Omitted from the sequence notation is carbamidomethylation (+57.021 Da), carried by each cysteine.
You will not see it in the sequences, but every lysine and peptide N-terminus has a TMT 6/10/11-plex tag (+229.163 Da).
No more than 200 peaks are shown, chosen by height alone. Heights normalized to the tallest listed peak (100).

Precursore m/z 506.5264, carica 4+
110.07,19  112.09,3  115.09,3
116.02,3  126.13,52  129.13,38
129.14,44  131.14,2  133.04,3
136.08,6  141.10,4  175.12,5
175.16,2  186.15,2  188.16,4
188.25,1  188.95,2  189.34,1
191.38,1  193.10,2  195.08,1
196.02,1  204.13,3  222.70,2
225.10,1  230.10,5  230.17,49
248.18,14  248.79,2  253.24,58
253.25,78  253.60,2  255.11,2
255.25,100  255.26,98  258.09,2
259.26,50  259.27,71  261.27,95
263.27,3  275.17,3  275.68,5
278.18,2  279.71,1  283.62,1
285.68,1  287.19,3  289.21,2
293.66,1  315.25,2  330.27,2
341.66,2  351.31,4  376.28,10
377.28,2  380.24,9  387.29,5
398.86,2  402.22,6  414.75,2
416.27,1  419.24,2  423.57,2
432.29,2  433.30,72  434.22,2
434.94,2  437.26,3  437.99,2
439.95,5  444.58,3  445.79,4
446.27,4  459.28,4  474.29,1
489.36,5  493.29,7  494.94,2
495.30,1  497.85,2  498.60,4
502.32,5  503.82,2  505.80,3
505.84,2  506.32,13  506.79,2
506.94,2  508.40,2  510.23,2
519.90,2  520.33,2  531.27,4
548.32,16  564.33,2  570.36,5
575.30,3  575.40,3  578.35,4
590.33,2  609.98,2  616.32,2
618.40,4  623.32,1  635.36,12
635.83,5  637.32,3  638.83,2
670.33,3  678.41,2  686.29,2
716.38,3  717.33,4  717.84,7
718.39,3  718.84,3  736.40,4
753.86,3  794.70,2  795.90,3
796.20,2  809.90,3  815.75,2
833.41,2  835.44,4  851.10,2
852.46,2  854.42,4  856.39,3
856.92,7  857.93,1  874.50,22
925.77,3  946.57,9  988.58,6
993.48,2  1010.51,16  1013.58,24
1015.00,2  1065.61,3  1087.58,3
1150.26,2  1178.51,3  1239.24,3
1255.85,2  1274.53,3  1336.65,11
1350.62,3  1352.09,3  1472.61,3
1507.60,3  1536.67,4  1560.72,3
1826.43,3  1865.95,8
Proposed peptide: GDKDRPCTSN(+0.98)GK [confident]
Modified residues: deamidation on N10
Elemental formula: C75[13C]12H146N21[15N]3O28S
Monoisotopic mass: 2022.0773 Da
Error: -0.4 ppm
Matched intensity: 29%
Bonds covered: 11 of 11
Protein: EGF-like domain-containing protein (MGAL_10B091762, A0A8B6FPC9)
Protein positions: 138-149
Organism: Mytilus galloprovincialis
Neutral mass: 2022.076 Da
Fragment matches:
376.28  y1
433.30  y2
548.32  y3
635.36  y4
736.40  y5
993.48  y7
575.30  y8++
287.19  b1
402.22  b2
380.24  b3++
874.50  b4
564.33  b6++
795.90  b10++
416.27  y2-NH3
718.39  y5-H2O
1013.58  b5-NH3
635.83  b7-NH3++
112.09  Imm-R-NH3
133.04  Imm-C(cam)
230.17  intact tag
126.13  reporter
129.13  reporter
129.14  reporter
131.14  reporter
377.28  y1 iso1

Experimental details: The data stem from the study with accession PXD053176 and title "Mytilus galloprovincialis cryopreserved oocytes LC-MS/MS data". Species: Mytilus galloprovincialis. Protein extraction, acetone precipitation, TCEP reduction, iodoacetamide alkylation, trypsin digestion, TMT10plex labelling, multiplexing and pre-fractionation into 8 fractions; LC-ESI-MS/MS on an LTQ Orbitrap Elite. The sample: material: oocytes; multiplexed conditions: seawater control, DMSO 1.5 M, ethylene glycol 1.5 M, each cryoprotectant with flash freezing or monitored slow freezing; fraction: 4. enzyme=trypsin. Data were collected on LTQ Orbitrap Elite.